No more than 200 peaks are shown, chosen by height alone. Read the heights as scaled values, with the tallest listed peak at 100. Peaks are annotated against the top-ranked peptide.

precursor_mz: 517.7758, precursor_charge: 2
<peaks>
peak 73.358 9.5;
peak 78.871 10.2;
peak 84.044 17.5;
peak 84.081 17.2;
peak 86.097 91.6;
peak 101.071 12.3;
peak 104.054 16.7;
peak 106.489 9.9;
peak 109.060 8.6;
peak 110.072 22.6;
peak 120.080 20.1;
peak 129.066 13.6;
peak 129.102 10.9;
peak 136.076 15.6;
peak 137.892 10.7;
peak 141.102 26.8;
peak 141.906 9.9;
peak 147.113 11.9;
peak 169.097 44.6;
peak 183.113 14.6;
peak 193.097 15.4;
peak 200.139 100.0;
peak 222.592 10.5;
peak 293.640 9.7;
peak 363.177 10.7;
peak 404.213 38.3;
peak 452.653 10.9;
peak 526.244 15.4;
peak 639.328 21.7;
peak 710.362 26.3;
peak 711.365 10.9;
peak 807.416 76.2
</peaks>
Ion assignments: 363.177 y3+; 526.244 y4+; 639.328 y5+; 710.362 y6+; 807.416 y7+; 404.213 y7++; 200.139 a2+; 141.102 internal PA-CO; 169.097 internal PA; 86.097 L/I immonium; 104.054 M immonium; 136.076 Y immonium; 711.365 y6+ isotope
Ranking:
#1 NLPAIYMGR (near certain, 99%)
Mods: none; Elemental formula: C46H75N13O12S; Calculated mass: 1033.5379 Da; Precursor mass error: -0.8 ppm; Share of listed intensity explained: 67%; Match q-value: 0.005

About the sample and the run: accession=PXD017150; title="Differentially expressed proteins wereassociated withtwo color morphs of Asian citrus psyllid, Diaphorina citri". The biological material was derived from Diaphorina citri. The digestion used trypsin. Mass spectrometer: Q Exactive.